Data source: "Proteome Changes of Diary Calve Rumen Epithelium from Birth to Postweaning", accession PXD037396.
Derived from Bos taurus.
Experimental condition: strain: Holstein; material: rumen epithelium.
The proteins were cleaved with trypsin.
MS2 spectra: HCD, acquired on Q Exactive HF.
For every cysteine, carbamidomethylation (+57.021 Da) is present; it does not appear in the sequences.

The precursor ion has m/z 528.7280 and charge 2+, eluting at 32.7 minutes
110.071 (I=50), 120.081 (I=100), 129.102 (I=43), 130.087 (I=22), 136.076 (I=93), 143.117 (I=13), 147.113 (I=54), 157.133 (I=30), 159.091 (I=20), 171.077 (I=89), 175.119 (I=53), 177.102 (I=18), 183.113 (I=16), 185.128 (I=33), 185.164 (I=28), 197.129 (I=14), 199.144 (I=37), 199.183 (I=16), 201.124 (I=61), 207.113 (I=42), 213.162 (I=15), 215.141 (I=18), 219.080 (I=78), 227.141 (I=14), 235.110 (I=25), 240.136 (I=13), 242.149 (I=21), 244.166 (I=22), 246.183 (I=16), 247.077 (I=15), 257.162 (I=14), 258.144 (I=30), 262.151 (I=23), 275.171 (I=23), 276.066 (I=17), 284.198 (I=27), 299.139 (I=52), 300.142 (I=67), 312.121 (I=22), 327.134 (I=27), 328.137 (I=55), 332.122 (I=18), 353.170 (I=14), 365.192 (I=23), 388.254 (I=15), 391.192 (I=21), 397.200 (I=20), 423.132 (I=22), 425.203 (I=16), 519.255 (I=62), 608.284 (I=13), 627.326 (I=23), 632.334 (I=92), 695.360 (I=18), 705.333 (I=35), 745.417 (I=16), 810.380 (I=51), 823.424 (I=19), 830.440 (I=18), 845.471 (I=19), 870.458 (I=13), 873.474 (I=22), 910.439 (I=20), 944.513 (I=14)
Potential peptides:
1. DMDCFLQK, probability 99%
Molecular formula: C44H69N11O15S2; Calculated monoisotopic mass: 1055.4416 Da; Intensity explained: 24%; Source protein: Phosphomannomutase 2 (PMM2, Q3SZJ9); Species: Bos taurus; Measured neutral mass: 1055.441 Da; Order not fixed by the main ion series: D1-M2, C4-F5
What each peak is: 147.113 is y1 +K | 275.171 is y2 +Q | 388.254 is y3 +L | 695.360 is y5 +CF | 810.380 is y6 +D | 247.077 is b2 +DM | 129.102 is y1-H2O | 130.087 is y1-NH3 | 257.162 is y2-H2O | 258.144 is y2-NH3 | 219.080 is a2 | 423.132 is internal DCF | 120.081 is Imm-F